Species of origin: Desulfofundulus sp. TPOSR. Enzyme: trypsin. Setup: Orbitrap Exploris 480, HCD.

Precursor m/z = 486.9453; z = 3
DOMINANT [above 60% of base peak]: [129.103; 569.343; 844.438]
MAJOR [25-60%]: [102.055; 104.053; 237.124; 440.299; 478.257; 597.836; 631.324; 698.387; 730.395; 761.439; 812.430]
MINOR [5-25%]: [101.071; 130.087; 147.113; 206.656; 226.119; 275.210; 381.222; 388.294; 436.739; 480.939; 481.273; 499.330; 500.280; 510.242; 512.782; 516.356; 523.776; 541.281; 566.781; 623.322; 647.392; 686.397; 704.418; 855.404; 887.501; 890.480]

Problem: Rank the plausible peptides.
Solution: IRAVEEGGMQIKK
Est. probability: 99%
Alternative assignments: nothing close

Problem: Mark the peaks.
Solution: y1 +K at 147.113 | y2 +K at 275.210 | y3 +I at 388.294 | y4 +Q at 516.356 | y5 +M at 647.392 | y6 +G at 704.418 | y7 +G at 761.439 | y7++ at 381.222 | y8 +E at 890.480 | b4 at 440.299 | b5 +E at 569.343 | b6 +E at 698.387 | b8 +GG at 812.430 | y1-H2O at 129.103 | y1-NH3 at 130.087 | y4-NH3 at 499.330 | y8-H2O++ at 436.739 | prec-H2O+++ at 480.939 | prec-NH3+++ at 481.273 | imm. Q at 101.071 | imm. E at 102.055 | imm. M at 104.053

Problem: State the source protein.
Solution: Uncharacterized protein (SAMN02745219_02948, A0A1M6KQQ0, Desulfofundulus thermosubterraneus), residues 54 to 66.

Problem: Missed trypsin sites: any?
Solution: Yes: after R2 and K12 (2 in all).

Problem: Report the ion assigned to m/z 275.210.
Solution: m/z 275.210 corresponds to y2, i.e. the last 2 residues (KK), charge 1+.

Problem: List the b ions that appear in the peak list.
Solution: b4, b5, b6 and b8.